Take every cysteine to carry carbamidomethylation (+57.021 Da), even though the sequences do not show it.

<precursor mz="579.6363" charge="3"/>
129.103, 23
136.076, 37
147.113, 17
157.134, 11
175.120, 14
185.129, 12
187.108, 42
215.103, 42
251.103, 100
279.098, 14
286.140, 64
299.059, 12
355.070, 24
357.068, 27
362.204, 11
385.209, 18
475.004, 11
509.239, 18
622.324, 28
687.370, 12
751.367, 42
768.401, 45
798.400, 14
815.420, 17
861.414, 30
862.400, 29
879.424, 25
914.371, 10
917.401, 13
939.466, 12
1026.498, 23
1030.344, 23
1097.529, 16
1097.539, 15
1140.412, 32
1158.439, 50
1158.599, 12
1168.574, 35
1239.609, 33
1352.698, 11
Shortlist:
1. DVAVIAAASGNPHSATQK (confidence 99%)
Formula: C73H121N23O26
Monoisotopic mass: 1735.8853 Da
Cleavages seen: 10 of 17
From protein: 3-hydroxyacyl-CoA dehydrogenase PaaC (paaC, A0A7H8UID1)
Location: 350-367
Observed mass: 1735.887 Da
Order not shown by the fragments: D1-V2, G10-N11, P12-Q17
Annotated peaks:
- y1-H2O, 129.103
- y1, 147.113
- a2, 187.108
- b2, 215.103
- b3, 286.140
- b4, 385.209
- y7-NH3, 751.367
- y7, 768.401
- y9, 939.466
- y10, 1026.498
- y11, 1097.529
- y12, 1168.574
- y13, 1239.609
- y14, 1352.698

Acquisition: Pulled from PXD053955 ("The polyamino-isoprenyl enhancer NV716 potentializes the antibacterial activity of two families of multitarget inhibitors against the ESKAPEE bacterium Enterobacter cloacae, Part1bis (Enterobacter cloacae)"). Organism: Enterobacter cloacae. The protein sample was treated with trypsin for digestion. The instrument used was Q Exactive Plus. Where isotope peaks gave a fragment's charge, it was converted to its singly charged m/z.